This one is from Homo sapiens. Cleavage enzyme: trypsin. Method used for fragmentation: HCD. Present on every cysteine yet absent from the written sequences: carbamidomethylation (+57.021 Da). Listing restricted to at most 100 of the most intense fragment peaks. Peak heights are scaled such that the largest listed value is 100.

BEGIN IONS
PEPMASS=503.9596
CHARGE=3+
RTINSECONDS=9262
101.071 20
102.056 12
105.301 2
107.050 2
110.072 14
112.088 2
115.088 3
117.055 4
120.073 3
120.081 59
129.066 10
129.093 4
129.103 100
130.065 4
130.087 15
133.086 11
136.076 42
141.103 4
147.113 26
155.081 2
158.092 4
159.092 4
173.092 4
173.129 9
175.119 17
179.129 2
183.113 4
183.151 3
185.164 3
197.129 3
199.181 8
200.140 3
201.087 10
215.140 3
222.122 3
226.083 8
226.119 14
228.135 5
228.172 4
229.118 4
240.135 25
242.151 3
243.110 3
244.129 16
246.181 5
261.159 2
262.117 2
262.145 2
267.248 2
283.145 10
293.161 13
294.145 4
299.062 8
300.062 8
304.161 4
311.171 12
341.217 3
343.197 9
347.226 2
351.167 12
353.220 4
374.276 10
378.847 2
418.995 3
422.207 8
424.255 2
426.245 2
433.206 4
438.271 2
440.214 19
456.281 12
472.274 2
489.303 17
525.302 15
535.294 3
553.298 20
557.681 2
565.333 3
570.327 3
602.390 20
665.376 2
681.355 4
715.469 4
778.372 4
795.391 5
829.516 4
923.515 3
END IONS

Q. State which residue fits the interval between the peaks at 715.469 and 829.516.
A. Here the gap is 114.047, a match for asparagine (N) with its residue mass of 114.043.

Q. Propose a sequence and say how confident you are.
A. [Gln->pyro-Glu]-QKAEIQNLLDKVK [99%]

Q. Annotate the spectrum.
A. 101.071 imm. Q, 102.056 imm. E, 129.103 y1-H2O, 130.087 y1-NH3, 147.113 y1, 179.129 y3-NH3^2, 222.122 b2-H2O, 228.172 y2-H2O, 240.135 b2, 246.181 y2, 293.161 b3-H2O, 294.145 b3-NH3, 311.171 b3, 341.217 internal NLL, 343.197 internal DKV, 374.276 y3, 422.207 b4-H2O, 440.214 b4, 456.281 internal LDKV, 472.274 y4-NH3, 489.303 y4, 525.302 a5, 553.298 b5, 602.390 y5, 681.355 b6, 715.469 y6, 778.372 b7-NH3, 829.516 y7

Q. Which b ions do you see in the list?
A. b2, b3, b4, b5 and b6.

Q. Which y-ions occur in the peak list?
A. y1, y2, y3, y4, y5, y6 and y7.

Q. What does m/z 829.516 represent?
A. At m/z 829.516 the ion is y7, which denotes the last 7 residues (NLLDKVK), charge 1+.